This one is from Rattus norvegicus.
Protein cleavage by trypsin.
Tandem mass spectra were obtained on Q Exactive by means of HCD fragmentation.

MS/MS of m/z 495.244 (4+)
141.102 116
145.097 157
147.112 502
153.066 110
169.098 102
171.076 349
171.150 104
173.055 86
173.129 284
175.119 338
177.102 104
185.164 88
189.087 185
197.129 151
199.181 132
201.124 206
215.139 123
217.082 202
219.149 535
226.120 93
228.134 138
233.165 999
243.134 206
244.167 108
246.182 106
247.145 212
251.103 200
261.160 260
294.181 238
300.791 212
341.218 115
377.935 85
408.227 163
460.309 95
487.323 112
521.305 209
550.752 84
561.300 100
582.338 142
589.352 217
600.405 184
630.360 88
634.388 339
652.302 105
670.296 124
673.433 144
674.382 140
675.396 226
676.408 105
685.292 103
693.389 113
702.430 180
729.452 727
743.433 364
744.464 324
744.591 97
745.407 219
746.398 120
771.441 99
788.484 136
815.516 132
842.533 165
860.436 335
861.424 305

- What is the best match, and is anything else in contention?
  TDYDRYVM(ox)FHLINFK (99%)

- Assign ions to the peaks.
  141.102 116 none
145.097 157 none
147.112 502 y1
153.066 110 none
169.098 102 none
171.076 349 none
171.150 104 none
173.055 86 none
173.129 284 none
175.119 338 none
177.102 104 none
185.164 88 none
189.087 185 a2
197.129 151 none
199.181 132 none
201.124 206 none
215.139 123 none
217.082 202 b2
219.149 535 none
226.120 93 none
228.134 138 none
233.165 999 none
243.134 206 none
244.167 108 none
246.182 106 none
247.145 212 none
251.103 200 none
261.160 260 y4²⁺
294.181 238 y2
300.791 212 none
341.218 115 none
377.935 85 none
408.227 163 y3
460.309 95 none
487.323 112 none
521.305 209 y4
550.752 84 none
561.300 100 none
582.338 142 none
589.352 217 none
600.405 184 none
630.360 88 none
634.388 339 y5
652.302 105 none
670.296 124 none
673.433 144 none
674.382 140 none
675.396 226 none
676.408 105 none
685.292 103 none
693.389 113 none
702.430 180 none
729.452 727 none
743.433 364 none
744.464 324 none
744.591 97 none
745.407 219 none
746.398 120 none
771.441 99 y6
788.484 136 none
815.516 132 none
842.533 165 none
860.436 335 none
861.424 305 none

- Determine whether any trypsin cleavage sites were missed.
  1 missed: after R5.

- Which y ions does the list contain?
  y1, y2, y3, y4, y5 and y6.

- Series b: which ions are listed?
  b2.

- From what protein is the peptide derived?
  Major urinary protein (P02761), residues 114 to 128 (shared; other genes: 5).